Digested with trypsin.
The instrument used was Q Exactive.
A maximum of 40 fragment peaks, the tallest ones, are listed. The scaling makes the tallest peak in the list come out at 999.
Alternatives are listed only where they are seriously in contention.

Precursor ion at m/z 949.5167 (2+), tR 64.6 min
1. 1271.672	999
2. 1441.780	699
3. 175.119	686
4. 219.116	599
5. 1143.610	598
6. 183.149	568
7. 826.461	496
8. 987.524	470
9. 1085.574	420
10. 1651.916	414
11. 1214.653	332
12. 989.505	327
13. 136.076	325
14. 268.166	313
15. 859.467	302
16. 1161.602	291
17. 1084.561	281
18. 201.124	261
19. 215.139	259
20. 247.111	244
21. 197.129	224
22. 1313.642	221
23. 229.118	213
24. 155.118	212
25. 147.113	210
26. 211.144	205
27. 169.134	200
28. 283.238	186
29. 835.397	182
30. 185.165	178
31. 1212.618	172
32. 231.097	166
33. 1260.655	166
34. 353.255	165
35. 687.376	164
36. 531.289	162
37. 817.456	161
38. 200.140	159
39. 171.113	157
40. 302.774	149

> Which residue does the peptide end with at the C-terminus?
R = arginine.

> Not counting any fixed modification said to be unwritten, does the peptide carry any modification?
Yes, it is modified: oxidation on M1.

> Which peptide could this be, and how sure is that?
M(+15.99)VPIGLGAGVQTAGVEINR
Confidence in the match: 0.99
Alternatives: nothing close

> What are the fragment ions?
VP-CO internal	169.13
IG internal	171.11
y1	175.12
PI-CO internal	183.15
VP internal	197.13
VE-CO internal	201.12
PI internal	211.14
a2	219.12
VE internal	229.12
b2	247.11
PIG internal	268.17
y4	531.29
y6	687.38
y17-H2O 2+	817.46
y17 2+	826.46
y8	859.47
y9	987.52
y11	1143.61
y12	1214.65
y13	1271.67
y15	1441.78
y17	1651.92

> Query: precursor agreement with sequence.
Error in ppm: +5.1 (calculated m/z 949.5118).

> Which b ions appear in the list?
b2.

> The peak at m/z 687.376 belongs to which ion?
The identity of the m/z 687.376 peak is y6: the last 6 residues (GVEINR), charge 1+.

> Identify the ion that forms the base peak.
m/z 1271.672 is labelled y13, which refers to the last 13 residues (GAGVQTAGVEINR), charge 1+.